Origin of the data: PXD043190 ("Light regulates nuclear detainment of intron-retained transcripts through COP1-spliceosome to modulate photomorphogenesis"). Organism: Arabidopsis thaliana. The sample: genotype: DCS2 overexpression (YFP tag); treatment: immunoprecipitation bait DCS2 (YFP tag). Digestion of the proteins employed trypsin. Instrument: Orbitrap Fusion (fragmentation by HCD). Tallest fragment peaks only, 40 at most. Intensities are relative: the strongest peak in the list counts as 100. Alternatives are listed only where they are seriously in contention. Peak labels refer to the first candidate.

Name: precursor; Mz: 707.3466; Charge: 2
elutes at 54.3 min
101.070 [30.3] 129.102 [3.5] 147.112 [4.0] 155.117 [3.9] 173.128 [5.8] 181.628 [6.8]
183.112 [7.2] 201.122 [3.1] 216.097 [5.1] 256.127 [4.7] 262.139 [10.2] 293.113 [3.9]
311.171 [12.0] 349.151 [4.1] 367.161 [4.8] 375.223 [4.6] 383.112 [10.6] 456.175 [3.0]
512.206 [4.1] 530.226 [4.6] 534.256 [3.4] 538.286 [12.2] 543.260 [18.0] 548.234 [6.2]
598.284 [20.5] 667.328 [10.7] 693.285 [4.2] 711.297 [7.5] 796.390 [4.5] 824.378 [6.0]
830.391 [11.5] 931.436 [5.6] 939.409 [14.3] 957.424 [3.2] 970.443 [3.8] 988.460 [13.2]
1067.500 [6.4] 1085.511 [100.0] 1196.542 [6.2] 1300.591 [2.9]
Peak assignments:
| m/z | ion |
|---|---|
| 101.070 | immonium Q |
| 129.102 | y1-H2O |
| 147.112 | y1 |
| 173.128 | a2 |
| 183.112 | b2-H2O |
| 201.122 | b2 |
| 216.097 | int(SQ) |
| 256.127 | int(PGT) |
| 262.139 | y2 |
| 293.113 | int(YE) |
| 311.171 | b3-H2O |
| 375.223 | y3 |
| 456.175 | int(YEY) |
| 534.256 | y9-H2O++ |
| 538.286 | y4 |
| 543.260 | y9++ |
| 548.234 | int(PGTYE) |
| 598.284 | y10-H2O++ |
| 667.328 | y5 |
| 711.297 | int(PGTYEY) |
| 830.391 | y6 |
| 931.436 | y7 |
| 970.443 | y8-H2O |
| 988.460 | y8 |
| 1067.500 | y9-H2O |
| 1085.511 | y9 |
| 1196.542 | y10-NH3 |
| 1300.591 | y11 |
Top candidate: LSQPGTYEYLDK
P(correct): 99%
Modifications: none; Calculated mass: 1412.6824 Da; Backbone bonds with an ion: 11 of 11; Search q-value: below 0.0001; Observed mass: 1412.679 Da; Stretches of unproven order: none